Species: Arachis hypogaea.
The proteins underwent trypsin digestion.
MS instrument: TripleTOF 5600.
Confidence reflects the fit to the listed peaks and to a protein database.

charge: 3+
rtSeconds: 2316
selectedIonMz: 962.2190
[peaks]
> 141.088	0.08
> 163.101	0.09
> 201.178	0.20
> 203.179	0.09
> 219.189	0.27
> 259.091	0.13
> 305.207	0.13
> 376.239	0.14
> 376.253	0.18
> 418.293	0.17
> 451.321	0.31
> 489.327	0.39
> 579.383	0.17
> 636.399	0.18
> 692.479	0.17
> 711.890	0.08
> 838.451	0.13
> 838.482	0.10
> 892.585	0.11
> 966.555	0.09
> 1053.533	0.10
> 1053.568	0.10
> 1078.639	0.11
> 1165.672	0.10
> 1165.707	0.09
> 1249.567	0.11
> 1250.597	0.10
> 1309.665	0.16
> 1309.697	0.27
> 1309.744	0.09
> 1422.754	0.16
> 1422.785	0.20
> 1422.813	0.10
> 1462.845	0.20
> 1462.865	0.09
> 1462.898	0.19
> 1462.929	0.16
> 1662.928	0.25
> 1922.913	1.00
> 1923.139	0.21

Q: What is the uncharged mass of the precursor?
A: First m/z − 1.00728, then × 3: 2883.635 Da.

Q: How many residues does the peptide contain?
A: 21 amino acid residues.

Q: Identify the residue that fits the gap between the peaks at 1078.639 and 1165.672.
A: Spacing 87.033 -> serine (S), residue mass 87.032.

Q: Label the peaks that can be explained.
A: 451.32 -> y1, 579.38 -> y2, 892.59 -> y5, 1078.64 -> y7, 1165.67 -> y8, 1462.85 -> y11, 376.25 -> b1, 489.33 -> b2, 636.40 -> b3, 838.45 -> b5, 1053.57 -> b7, 1309.67 -> b9, 1422.75 -> b10

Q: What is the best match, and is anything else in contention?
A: [iTRAQ8plex]-ALFSDQSQQLPSISGESLLQK[iTRAQ8plex] - confident, 99%

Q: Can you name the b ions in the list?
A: b1, b2, b3, b5, b7, b9 and b10.

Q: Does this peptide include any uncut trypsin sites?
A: There are none.